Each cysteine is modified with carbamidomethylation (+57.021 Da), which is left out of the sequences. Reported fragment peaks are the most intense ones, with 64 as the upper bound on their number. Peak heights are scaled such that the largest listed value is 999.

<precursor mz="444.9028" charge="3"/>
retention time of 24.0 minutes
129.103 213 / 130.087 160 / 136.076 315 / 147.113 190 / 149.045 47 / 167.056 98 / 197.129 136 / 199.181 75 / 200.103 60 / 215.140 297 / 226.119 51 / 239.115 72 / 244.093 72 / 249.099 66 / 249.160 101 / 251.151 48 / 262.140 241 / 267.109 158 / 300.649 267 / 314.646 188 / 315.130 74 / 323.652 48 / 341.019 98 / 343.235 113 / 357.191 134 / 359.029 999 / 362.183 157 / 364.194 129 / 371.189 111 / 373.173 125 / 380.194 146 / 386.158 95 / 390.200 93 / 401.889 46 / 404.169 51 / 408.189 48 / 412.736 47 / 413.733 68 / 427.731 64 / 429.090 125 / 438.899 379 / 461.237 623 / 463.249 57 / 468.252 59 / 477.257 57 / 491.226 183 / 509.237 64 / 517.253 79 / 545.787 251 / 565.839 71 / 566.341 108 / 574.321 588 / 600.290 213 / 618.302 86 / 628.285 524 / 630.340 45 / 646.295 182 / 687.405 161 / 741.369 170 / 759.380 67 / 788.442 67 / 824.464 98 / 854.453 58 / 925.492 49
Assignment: ELHEHLLAQDK
Confidence: 99%
Other possibilities: none close
Modifications: none
Monoisotopic mass: 1331.6834 Da
Precursor mass error: +2.4 ppm
From protein: Carnitine O-palmitoyltransferase 2, mitochondrial (Cpt2, G3GTN3)
Location: 95-105
Protein's organism: Cricetulus griseus
Observed mass: 1331.687 Da
Order not fixed by the main ion series: none
Explained peaks: 147.11 y1; 262.14 y2; 390.20 y3; 461.24 y4; 574.32 y5; 687.41 y6; 824.46 y7; 412.74 y7^2; 477.26 y8^2; 545.79 y9^2; 364.19 y9^3; 401.89 y10^3; 380.19 b3; 509.24 b4; 646.30 b5; 323.65 b5^2; 759.38 b6; 129.10 y1-H2O; 130.09 y1-NH3; 373.17 y3-NH3; 468.25 y8-H2O^2; 362.18 b3-H2O; 491.23 b4-H2O; 628.29 b5-H2O; 314.65 b5-H2O^2; 741.37 b6-H2O; 371.19 b6-H2O^2; 854.45 b7-H2O; 427.73 b7-H2O^2; 925.49 b8-H2O; 463.25 b8-H2O^2; 215.14 a2; 618.30 a5; 438.90 precursor-H2O^3; 200.10 AQ internal; 239.12 HE-CO internal; 244.09 QD internal; 249.10 HE-H2O internal; 251.15 LH internal; 267.11 HE internal; 315.13 AQD internal; 386.16 HEH-H2O internal; 404.17 HEH internal; 517.25 LHEH internal

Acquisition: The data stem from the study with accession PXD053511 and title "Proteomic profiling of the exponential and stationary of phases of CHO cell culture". The biological material was derived from Cricetulus griseus. The sample: strain: CHO-K1GS (non-antibody producing); material: cell pellet; medium: CD FortiCHO with 4 mM L-glutamine; treatment: cycloheximide before harvest; dose: 100 µg/ml for 5 min; time: 96 h (exponential phase). Digestion was done with trypsin. Setup: Orbitrap Eclipse, HCD.